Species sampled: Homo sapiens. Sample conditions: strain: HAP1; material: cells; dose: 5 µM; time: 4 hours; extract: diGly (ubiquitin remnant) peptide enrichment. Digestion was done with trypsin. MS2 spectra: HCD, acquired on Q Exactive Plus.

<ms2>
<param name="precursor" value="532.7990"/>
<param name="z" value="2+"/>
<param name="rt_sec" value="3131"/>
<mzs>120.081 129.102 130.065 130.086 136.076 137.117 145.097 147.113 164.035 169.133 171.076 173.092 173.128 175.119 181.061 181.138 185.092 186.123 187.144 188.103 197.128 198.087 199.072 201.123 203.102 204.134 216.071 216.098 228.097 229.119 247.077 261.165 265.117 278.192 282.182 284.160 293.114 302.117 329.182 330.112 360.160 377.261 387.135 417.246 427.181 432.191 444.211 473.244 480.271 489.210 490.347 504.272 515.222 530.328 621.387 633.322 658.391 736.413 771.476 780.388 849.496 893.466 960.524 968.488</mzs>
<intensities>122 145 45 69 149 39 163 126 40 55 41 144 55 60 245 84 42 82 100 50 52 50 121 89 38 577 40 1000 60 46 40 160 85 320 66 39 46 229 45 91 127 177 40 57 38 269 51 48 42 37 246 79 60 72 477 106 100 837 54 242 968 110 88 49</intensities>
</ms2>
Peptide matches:
1. SQIDMLVPR[Label:13C(6)] (99%)
Calculated monoisotopic mass: 1063.5791 Da | Share of listed intensity explained: 55% | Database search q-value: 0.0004 | Source protein: Mitofusin-2 (MFN2, O95140) | Taxon: Homo sapiens | Measured neutral mass: 1063.583 Da | Order not shown by the fragments: S1-Q2
Peak identities:
ion	m/z
VP-CO internal	169.133
y_1	181.138
a_2	188.103
VP internal	197.128
b_2-H2O	198.087
b_2-NH3	199.072
ID-CO internal	201.123
b_2	216.098
ID internal	229.119
DM internal	247.077
y_2-NH3	261.165
y_2	278.192
b_3	329.182
IDM internal	360.160
y_3	377.261
b_4-NH3	427.181
b_4	444.211
IDML internal	473.244
y_4	490.347
y_5	621.387
y_6	736.413
y_7	849.496
y_8-NH3	960.524